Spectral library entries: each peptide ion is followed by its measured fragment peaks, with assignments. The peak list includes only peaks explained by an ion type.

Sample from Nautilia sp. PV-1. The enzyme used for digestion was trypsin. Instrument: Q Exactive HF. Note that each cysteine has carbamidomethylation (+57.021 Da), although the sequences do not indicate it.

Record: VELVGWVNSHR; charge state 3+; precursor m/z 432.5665
102.055: 41 <imm E>
159.092: 45 <imm W>
175.119: 30 <y1>
201.123: 92 <a2>
229.118: 65 <b2>
324.191: 22 <b3-18>
342.202: 25 <b3>
399.209: 25 <y3>
399.704: 11 <y6^2+>
428.214: 27 <y7^2+>
477.747: 10 <y8^2+>
513.252: 84 <y4>
612.319: 75 <y5>
798.398: 24 <y6>
855.421: 100 <y7>
954.489: 10 <y8>
Est. probability: 0.99

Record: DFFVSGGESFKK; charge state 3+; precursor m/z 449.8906
120.081: 100 <imm F>
129.102: 23 <y1-18>
130.086: 4 <y1-17>
147.113: 11 <y1>
159.113: 4 <internal VS-28>
187.108: 3 <internal VS>
219.149: 53 <internal FV-28>
235.107: 96 <a2>
247.144: 14 <internal FV>
263.103: 15 <b2>
275.207: 12 <y2>
348.189: 4 <y6^2+>
376.700: 3 <y7^2+>
420.214: 15 <y8^2+>
509.308: 7 <y4>
695.371: 3 <y6>
752.393: 19 <y7>
821.415: 4 <y8-18>
839.425: 64 <y8>
938.493: 3 <y9>
Est. probability: 0.99